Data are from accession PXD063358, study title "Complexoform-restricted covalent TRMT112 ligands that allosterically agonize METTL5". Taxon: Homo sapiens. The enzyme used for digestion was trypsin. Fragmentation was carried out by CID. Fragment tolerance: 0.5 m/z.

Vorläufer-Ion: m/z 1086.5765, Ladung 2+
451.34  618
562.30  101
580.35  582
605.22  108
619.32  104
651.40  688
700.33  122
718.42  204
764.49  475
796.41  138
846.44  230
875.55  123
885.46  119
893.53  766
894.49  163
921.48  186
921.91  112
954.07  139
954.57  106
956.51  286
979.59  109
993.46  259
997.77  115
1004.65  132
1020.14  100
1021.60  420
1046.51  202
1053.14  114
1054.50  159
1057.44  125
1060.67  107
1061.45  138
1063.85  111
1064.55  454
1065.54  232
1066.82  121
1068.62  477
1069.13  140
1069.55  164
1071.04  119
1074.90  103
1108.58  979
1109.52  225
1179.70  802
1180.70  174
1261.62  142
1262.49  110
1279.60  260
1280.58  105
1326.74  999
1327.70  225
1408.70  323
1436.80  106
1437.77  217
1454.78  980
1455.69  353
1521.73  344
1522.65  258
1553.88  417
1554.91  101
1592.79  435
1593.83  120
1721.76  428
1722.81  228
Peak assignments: 451.34 [y1 +K(tmtpro)] | 580.35 [y2 +E] | 651.40 [y3 +A] | 764.49 [y4 +L] | 893.53 [y5 +E] | 1021.60 [y6 +Q] | 1108.58 [y7 +S] | 1179.70 [y8 +A] | 1326.74 [y9 +F] | 1454.78 [y10 +Q] | 1553.88 [y11 +V] | 979.59 [y15++] | 619.32 [b6] | 718.42 [b7 +V] | 846.44 [b8 +Q] | 993.46 [b9 +F] | 1064.55 [b10 +A] | 1279.60 [b12 +SQ] | 1408.70 [b13 +E] | 1521.73 [b14 +L] | 1592.79 [b15 +A] | 1721.76 [b16 +E] | 562.30 [y2-H2O] | 875.55 [y5-H2O] | 1004.65 [y6-NH3] | 1436.80 [y10-H2O] | 1437.77 [y10-NH3] | 700.33 [b7-H2O] | 1046.51 [b10-H2O] | 1261.62 [b12-H2O] | 894.49 [y5 iso1] | 1065.54 [b10 iso1] | 1109.52 [y7 iso1] | 1180.70 [y8 iso1] | 1262.49 [b12-H2O iso1] | 1280.58 [b12 iso1] | 1327.70 [y9 iso1] | 1455.69 [y10 iso1] | 1522.65 [b14 iso1] | 1554.91 [y11 iso1] | 1593.83 [b15 iso1] | 1722.81 [b16 iso1]
Assignment: ITGEAFVQFASQELAEK(tmtpro) - 99%
PTMs: a TMTpro tag on K17
Chemical formula: C92[13C]7H155N21[15N]2O31
Error: -2.3 ppm
Cleavages seen: 12 of 16
Taxon: Homo sapiens
Neutral mass: 2171.138 Da